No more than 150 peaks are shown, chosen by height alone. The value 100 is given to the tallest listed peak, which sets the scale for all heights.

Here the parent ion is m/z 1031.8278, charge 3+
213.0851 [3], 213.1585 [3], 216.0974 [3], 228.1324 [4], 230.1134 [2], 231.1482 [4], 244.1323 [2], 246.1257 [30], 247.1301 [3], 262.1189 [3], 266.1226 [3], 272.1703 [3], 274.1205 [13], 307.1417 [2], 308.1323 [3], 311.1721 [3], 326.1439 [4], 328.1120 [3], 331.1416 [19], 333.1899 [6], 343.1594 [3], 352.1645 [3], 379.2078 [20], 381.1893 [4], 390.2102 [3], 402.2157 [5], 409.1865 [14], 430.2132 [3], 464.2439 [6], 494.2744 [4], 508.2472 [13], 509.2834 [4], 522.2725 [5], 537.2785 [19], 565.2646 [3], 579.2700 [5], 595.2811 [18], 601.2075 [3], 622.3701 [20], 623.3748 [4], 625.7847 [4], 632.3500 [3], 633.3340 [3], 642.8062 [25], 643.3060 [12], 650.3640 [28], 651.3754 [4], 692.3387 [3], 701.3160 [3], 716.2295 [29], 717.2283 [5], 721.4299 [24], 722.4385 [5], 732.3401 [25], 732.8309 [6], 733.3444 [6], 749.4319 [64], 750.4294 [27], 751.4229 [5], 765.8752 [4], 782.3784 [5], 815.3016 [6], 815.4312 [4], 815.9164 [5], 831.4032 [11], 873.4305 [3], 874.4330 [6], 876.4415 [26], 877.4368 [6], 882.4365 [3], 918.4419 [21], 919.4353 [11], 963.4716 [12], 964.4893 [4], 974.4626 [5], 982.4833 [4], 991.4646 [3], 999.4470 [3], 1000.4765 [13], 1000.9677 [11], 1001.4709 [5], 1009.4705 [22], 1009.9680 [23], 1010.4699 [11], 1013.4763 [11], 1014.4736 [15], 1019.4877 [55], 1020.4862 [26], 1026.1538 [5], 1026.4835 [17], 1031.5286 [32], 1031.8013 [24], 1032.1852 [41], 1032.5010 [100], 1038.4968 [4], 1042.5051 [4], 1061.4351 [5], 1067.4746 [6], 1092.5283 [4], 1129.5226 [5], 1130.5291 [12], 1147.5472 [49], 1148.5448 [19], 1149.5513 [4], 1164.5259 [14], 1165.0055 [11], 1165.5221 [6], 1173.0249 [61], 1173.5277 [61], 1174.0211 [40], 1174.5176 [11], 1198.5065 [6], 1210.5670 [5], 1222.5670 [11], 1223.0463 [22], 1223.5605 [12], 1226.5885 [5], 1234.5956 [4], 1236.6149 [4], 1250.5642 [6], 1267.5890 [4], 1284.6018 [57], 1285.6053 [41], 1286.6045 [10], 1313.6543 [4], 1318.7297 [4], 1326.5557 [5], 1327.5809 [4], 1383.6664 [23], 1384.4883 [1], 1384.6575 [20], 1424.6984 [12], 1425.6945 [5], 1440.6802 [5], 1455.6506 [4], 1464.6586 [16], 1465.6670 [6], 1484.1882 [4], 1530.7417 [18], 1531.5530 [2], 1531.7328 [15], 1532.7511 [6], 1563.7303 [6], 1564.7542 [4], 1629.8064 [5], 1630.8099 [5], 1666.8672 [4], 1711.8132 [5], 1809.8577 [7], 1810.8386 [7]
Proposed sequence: KGFGFIVPDDGSEDVFVHQTSVHSEGFR, 99%
Elemental formula: C139H201N37O44
Calculated monoisotopic mass: 3092.4628 Da
Error: -0.4 ppm
Bonds covered: 18 of 27
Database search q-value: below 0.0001
Protein: CSD domain-containing protein (PTTT1_LOCUS14090, A0A8J9X2F9)
Residues: 18-45
Order taken from the database: K1-F3, P8-D10, G11-D14, G26-R28
Interpreted peaks:
| m/z | ion |
|---|---|
| 379.2078 | y3 |
| 508.2472 | y4 |
| 595.2811 | y5 |
| 732.3401 | y6 |
| 831.4032 | y7 |
| 918.4419 | y8 |
| 1019.4877 | y9 |
| 1147.5472 | y10 |
| 1284.6018 | y11 |
| 642.8062 | y11^2 |
| 1383.6664 | y12 |
| 692.3387 | y12^2 |
| 1530.7417 | y13 |
| 765.8752 | y13^2 |
| 1629.8064 | y14 |
| 1009.4705 | y18^2 |
| 1173.0249 | y21^2 |
| 1222.5670 | y22^2 |
| 333.1899 | b3 |
| 390.2102 | b4 |
| 537.2785 | b5 |
| 650.3640 | b6 |
| 749.4319 | b7 |
| 1464.6586 | b14 |
| 732.8309 | b14^2 |
| 1563.7303 | b15 |
| 1809.8577 | b17 |
| 1129.5226 | y10-18 |
| 1130.5291 | y10-17 |
| 565.2646 | y10-18^2 |
| 1267.5890 | y11-17 |
| 632.3500 | b6-18 |
| 633.3340 | b6-17 |
| 509.2834 | a5 |
| 622.3701 | a6 |
| 1026.1538 | precursor-17^3 |
| 213.0851 | internal PD |
| 213.1585 | internal IV |
| 230.1134 | internal QT |
| 262.1189 | internal GFG |
| 266.1226 | internal HQ |
| 328.1120 | internal PDD |
| 352.1645 | internal FGF |
| 409.1865 | internal GFGF |
| 601.2075 | internal PDDGSE |
| 623.3748 | a6 13C |
| 643.3060 | y11^2 13C |
| 733.3444 | y6 13C |
| 750.4294 | b7 13C |
| 1009.9680 | y18^2 13C |
| 1010.4699 | y18^2 13C2 |
| 1020.4862 | y9 13C |
| 1148.5448 | y10 13C |
| 1149.5513 | y10 13C2 |
| 1173.5277 | y21^2 13C |
| 1174.0211 | y21^2 13C2 |
| 1174.5176 | y21^2 13C3 |
| 1285.6053 | y11 13C |
| 1286.6045 | y11 13C2 |
| 1465.6670 | b14 13C |
| 1531.7328 | y13 13C |
| 1630.8099 | y14 13C |

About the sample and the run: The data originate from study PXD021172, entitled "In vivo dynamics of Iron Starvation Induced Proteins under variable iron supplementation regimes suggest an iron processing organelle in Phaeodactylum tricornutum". Biological source: Phaeodactylum tricornutum. Recorded for this sample: material: cells. Cleaved with trypsin. The experiment used Q Exactive Plus as its mass spectrometer.